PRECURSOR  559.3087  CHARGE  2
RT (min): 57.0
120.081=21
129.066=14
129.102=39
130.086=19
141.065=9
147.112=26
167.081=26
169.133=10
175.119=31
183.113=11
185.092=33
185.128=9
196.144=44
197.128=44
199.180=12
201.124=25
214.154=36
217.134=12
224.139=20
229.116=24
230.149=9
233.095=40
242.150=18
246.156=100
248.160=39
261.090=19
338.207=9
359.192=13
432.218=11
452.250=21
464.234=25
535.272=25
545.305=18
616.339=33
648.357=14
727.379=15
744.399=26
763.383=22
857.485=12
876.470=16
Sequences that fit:
- QLLDIASETK - almost certain, 99%
Mods: none
Monoisotopic mass: 1116.6027 Da
Precursor mass error: +0.2 ppm
Bonds covered: 7 of 9
Protein: Chaperone protein HscA (hscA, B4EZU4)
Residues: 266-275
Neutral mass: 1116.603 Da
Peak annotations: 129.102 (y1-H2O), 130.086 (y1-NH3), 147.112 (y1), 214.154 (a2), 224.139 (b2-H2O), 230.149 (y2-H2O), 242.150 (b2), 248.160 (y2), 338.207 (b3-NH3), 359.192 (y3-H2O), 452.250 (b4-H2O), 464.234 (y4), 535.272 (y5), 648.357 (y6), 763.383 (y7), 876.470 (y8)
Apparently also in the isolation window: EMIQALADAR/2 at m/z 559.29, with 175.119 (y1), 246.156 (y2), 261.090 (b2), 432.218 (y4), 545.305 (y5), 616.339 (y6), 744.399 (y7), 857.485 (y8)

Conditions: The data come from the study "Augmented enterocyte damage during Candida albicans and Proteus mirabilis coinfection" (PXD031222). The study's record names Candida albicans and Proteus mirabilis HI4320. Conditions of this sample: strain: HI4320; medium: KBM cell culture medium; treatment: none (unconditioned medium); time: 5 h. The proteins were cleaved with trypsin. Instrument used: Q Exactive HF.